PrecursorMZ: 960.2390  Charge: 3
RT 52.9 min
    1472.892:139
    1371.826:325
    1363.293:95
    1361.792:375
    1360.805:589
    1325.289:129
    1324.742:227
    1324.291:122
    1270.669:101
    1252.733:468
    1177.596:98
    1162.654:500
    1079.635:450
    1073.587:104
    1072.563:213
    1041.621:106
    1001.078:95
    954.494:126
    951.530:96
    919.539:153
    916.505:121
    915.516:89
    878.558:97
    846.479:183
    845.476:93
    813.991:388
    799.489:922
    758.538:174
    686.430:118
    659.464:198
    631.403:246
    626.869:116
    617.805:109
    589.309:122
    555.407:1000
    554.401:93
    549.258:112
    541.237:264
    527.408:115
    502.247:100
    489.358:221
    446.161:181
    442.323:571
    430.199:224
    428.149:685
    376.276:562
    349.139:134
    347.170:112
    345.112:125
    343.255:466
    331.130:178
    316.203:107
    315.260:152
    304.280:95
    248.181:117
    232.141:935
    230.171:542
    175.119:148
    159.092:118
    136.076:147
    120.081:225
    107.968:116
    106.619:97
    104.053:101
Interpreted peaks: [(175.119, "y(1)+"), (232.141, "y(2)+"), (347.170, "y(3)+"), (1252.733, "y(12)+"), (626.869, "y(12)++"), (919.539, "y(15)++"), (1001.078, "y(16)++"), (1162.654, "y(19)++"), (343.255, "b(1)+"), (442.323, "b(2)+"), (555.407, "b(3)+"), (878.558, "b(6)+"), (1041.621, "b(7)+"), (813.991, "b(10)++"), (1324.291, "b(20)++"), (315.260, "a(1)+"), (527.408, "a(3)+"), (104.053, "imm. M"), (136.076, "imm. Y"), (230.171, "cleaved tag")]
Best hit: (tmt)-IVLPPEYPMK(tmt)PPSIILLTAN(deam)GR - probable
Precursor error: +5.0 ppm | Matched intensity: 41% | Bond coverage: 9 of 21 | Source protein: Ubiquitin-conjugating enzyme E2, J1 (Ube2j1, A0A8I6A9S4) | Residues: 62-83 | Organism: Rattus norvegicus | Order not shown by the fragments: P4-E6, P8-K10, P11-A19

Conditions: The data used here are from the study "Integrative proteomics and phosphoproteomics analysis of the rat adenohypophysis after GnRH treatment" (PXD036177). Sample species: Rattus norvegicus. Conditions of this sample: material: adenohypophysis; multiplexed conditions: negative control and GnRH (gonadorelin) treated. The protease used was trypsin. Peptides were fragmented with HCD and the spectra were recorded on Q Exactive HF.